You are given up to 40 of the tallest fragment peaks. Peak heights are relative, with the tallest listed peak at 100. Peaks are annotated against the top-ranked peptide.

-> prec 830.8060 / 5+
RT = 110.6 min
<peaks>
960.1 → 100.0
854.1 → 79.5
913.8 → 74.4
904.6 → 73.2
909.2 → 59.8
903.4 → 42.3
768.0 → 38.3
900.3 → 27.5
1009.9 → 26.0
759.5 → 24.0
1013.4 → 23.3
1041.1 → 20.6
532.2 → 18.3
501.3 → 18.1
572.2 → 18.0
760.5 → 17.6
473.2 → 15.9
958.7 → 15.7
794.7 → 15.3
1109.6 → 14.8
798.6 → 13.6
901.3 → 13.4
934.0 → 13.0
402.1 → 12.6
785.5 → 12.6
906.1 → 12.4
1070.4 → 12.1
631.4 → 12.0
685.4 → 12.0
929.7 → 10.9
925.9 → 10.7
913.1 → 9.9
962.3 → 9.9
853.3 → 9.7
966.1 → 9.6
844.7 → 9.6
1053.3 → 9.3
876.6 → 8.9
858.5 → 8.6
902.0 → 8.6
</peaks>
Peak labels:
532.2  y4
631.4  y5
759.5  y6
858.5  y7
501.3  b5
402.1  y3-NH3
Proposed sequence: LASTQPGC[+57.0215]QPTQTTDAFVLFHFPVTQC[+57.0215]GTTVQVIEDR, probability 0.60
Measured neutral mass: 4148.994 Da

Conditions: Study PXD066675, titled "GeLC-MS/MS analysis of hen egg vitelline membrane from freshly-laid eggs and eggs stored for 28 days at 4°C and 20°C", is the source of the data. Sample origin: Gallus gallus. Sample details: strain: Lohmann Tradition laying hens; material: egg vitelline membrane; time: 28 days storage; treatment: storage at 20 °C. The peptides come from proteins digested with trypsin. The mass spectrometer used for acquisition was LTQ Orbitrap Velos. Fragment tolerance: 0.5 m/z.